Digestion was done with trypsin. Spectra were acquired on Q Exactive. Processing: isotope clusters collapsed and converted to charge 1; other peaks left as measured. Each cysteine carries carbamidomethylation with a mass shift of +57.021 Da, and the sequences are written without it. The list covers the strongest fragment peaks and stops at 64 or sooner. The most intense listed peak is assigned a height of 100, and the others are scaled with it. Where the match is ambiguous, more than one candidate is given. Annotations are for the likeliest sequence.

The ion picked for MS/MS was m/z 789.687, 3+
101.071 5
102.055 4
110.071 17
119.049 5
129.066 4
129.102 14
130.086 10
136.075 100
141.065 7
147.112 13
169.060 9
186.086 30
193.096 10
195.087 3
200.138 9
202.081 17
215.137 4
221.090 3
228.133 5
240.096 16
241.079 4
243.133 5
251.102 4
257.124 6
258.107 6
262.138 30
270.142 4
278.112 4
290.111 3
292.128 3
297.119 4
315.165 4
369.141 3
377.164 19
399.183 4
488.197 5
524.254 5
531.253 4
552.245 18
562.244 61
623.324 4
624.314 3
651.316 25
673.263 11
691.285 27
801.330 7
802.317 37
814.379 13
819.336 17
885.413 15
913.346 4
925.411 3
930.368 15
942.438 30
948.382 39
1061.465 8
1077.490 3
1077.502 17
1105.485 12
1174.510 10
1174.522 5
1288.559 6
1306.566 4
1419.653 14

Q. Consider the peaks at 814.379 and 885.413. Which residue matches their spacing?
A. Subtraction gives 71.034, which matches the residue mass of alanine (A) (71.037).

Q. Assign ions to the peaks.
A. 136.075: Y immonium | 562.244: y5 | 948.382: y8 | 802.317: y7-NH3 | 186.086: b2 | 942.438: b10 | 262.138: y2 | 691.285: y6 | 651.316: b7 | 377.164: y3 | 552.245: b6 | 110.071: H immonium | 1077.502: a11 | 202.081: int. SN | 819.336: y7 | 240.096: b3-NH3 | 930.368: y8-H2O | 885.413: b9 | 129.102: y1-H2O | 1419.653: b14 | 814.379: b8 | 147.112: y1 | 1105.485: b11 | 130.086: y1-NH3 | 193.096: int. GY-CO | 169.060: b2-NH3 | 200.138: int. NL-CO | 1061.465: y9 | 801.330: y7-H2O | 258.107: int. EQ | 1288.559: b13-H2O | 257.124: b3 | 101.071: Q immonium | 488.197: y4-NH3 | 243.133: int. LE | 524.254: a6 | 1174.522: b12-H2O | 228.133: int. NL | 315.165: int. SNL | 102.055: E immonium | 251.102: int. YS | 623.324: a7 | 1306.566: b13 | 129.066: int. AG | 215.137: int. LE-CO | 399.183: b8-NH3++ | 221.090: int. GY | 195.087: int. GH | 925.411: b10-NH3 | 292.128: int. YAG

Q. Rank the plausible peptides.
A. {"ANATGHVYAGYSNLEQEGQDDK": "confident"}

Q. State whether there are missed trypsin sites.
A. There are none.

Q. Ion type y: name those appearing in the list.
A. y1, y2, y3, y5, y6, y7, y8 and y9.

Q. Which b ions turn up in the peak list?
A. b2, b3, b6, b7, b8, b9, b10, b11, b13 and b14.

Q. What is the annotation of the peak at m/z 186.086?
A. m/z 186.086 is due to b2, that is, the first 2 residues (AN), charge 1+.